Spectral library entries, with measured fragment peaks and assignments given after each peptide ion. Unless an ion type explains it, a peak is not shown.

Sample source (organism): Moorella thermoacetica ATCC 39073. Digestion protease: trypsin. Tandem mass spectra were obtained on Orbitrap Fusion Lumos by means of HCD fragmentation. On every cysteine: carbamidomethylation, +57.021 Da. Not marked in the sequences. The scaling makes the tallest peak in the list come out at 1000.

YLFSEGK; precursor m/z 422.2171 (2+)
    (120.0810 : 123) (Imm-F)
    (129.1026 : 307) (y1-18)
    (130.0865 : 42) (y1-17)
    (136.0760 : 1000) (Imm-Y)
    (147.1131 : 103) (y1)
    (186.1237 : 61) (y2-18)
    (204.1345 : 231) (y2)
    (235.1071 : 53) (internal FS)
    (249.1600 : 442) (a2)
    (277.1547 : 66) (b2)
    (315.1668 : 96) (y3-18)
    (333.1764 : 84) (y3)
    (420.2100 : 182) (y4)
    (549.2714 : 44) (y5-18)
    (567.2762 : 459) (y5)
    (680.3644 : 132) (y6)
Confidence: 0.99

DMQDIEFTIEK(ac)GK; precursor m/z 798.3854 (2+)
    (120.0806 : 272) (Imm-F)
    (126.0915 : 213) (Imm-K(ac)-17)
    (129.1023 : 315) (y1-18)
    (130.0864 : 187) (y1-17)
    (147.1135 : 298) (y1)
    (204.1343 : 305) (y2)
    (219.0800 : 820) (a2)
    (247.0742 : 384) (b2)
    (374.2394 : 829) (y3)
    (375.1334 : 335) (b3)
    (485.2710 : 296) (y4-18)
    (490.1605 : 722) (b4)
    (503.2820 : 660) (y4)
    (616.3693 : 349) (y5)
    (717.4170 : 559) (y6)
    (864.4824 : 923) (y7)
    (975.5120 : 214) (y8-18)
    (993.5240 : 1000) (y8)
    (1106.6108 : 321) (y9)
    (1221.6390 : 475) (y10)
Confidence: 0.90